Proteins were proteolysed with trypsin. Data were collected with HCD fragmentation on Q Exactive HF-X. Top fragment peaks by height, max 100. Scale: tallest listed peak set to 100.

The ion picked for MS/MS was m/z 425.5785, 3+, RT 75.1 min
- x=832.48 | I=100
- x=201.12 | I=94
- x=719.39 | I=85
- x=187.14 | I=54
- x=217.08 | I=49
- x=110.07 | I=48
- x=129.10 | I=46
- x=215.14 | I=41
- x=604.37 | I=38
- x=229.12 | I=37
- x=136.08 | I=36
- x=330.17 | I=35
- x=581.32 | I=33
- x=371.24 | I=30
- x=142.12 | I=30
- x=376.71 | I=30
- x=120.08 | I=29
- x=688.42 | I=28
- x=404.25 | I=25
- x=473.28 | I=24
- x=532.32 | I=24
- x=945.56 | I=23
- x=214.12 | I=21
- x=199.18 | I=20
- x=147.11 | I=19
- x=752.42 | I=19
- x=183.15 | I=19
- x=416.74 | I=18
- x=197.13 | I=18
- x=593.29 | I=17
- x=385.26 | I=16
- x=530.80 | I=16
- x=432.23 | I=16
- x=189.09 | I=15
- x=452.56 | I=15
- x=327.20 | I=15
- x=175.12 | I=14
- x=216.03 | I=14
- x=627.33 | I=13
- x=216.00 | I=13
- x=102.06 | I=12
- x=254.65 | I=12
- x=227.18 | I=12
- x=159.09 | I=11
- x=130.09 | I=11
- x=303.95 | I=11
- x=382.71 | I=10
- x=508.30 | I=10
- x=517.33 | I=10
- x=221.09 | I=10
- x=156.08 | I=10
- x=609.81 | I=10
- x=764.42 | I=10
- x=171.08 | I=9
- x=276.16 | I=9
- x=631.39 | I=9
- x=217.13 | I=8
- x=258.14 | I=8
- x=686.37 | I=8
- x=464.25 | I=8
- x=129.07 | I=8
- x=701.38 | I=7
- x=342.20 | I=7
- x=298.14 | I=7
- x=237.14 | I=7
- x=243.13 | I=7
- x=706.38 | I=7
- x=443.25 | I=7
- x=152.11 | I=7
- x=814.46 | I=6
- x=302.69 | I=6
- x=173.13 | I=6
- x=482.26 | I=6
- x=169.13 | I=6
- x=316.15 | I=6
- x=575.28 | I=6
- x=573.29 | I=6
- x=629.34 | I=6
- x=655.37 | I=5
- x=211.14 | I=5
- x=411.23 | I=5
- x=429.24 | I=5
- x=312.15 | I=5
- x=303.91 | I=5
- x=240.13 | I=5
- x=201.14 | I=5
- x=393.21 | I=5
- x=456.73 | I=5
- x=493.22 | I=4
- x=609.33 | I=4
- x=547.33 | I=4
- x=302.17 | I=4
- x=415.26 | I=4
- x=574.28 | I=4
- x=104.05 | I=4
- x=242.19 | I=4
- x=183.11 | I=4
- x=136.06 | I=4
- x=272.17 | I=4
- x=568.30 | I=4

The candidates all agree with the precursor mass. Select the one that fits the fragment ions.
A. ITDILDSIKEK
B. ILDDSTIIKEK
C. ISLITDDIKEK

Answer: A (ITDILDSIKEK).

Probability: 0.99
Fragment assignments:
- 147.11: y1
- 276.16: y2
- 404.25: y3
- 517.33: y4
- 604.37: y5
- 302.69: y5^2+
- 719.39: y6
- 832.48: y7
- 416.74: y7^2+
- 945.56: y8
- 473.28: y8^2+
- 530.80: y9^2+
- 581.32: y10^2+
- 215.14: b2
- 330.17: b3
- 443.25: b4
- 129.10: y1-H2O
- 130.09: y1-NH3
- 258.14: y2-H2O
- 701.38: y6-H2O
- 814.46: y7-H2O
- 197.13: b2-H2O
- 312.15: b3-H2O
- 187.14: a2
- 302.17: a3
- 415.26: a4
- 298.14: internal-LDS-H2O
- 316.15: internal-LDS
- 342.20: internal-DIL
- 429.24: internal-ILDS
- 102.06: imm E